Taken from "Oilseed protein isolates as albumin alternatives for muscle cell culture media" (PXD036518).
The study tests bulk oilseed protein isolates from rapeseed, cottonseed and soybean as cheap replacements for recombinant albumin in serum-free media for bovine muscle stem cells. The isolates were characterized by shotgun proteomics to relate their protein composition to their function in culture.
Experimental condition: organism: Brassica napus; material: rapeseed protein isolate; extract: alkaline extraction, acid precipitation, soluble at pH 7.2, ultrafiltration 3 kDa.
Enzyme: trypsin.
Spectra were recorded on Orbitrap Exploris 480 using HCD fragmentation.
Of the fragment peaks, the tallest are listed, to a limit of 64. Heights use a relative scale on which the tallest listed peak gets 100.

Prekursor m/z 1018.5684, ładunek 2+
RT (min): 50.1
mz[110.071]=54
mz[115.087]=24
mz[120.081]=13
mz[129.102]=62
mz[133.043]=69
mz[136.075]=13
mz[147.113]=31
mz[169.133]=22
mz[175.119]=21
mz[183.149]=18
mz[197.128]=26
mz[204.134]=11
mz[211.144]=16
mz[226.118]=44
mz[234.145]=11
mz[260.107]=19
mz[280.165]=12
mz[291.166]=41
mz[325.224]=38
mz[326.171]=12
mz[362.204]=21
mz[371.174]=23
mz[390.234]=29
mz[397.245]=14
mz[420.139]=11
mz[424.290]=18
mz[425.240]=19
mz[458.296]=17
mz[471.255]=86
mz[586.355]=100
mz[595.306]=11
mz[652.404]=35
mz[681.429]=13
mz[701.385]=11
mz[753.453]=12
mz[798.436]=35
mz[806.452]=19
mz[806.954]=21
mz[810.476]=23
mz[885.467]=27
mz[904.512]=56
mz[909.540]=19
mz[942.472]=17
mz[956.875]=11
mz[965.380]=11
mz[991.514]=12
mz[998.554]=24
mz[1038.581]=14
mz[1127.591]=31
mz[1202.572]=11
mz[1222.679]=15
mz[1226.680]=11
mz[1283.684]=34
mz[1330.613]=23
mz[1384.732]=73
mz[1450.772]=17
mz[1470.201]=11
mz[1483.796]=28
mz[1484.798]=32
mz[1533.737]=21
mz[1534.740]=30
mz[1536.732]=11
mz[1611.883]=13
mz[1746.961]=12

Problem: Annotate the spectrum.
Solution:
147.113	y_1
204.134	y_2
291.166	y_3
390.234	y_4
586.355	y_6
701.385	y_7
798.436	y_8
885.467	y_9
998.554	y_10
1127.591	y_11
1283.684	y_13
1384.732	y_14
1483.796	y_15
1611.883	y_16
806.452	y_16++
904.512	y_18++
326.171	b_3
425.240	b_4
652.404	b_6
753.453	b_7
810.476	b_8
909.540	b_9
1038.581	b_10
1450.772	b_14
129.102	y_1-H2O
397.245	a_4
169.133	internal PV-CO
197.128	internal PV
325.224	internal PVK
424.290	internal PVKV
595.306	internal PDPVVS
806.954	y_16++ isotope
1484.798	y_15 isotope

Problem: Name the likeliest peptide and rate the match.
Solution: LDPVKVTGVEISPDPVVSGK, probability 0.99

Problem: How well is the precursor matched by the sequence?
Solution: Calculated m/z 1018.5673 implies an error of +1.0 ppm.

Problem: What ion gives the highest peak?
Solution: What appears at m/z 586.355 is y_6, namely the last 6 residues (PVVSGK), charge 1+.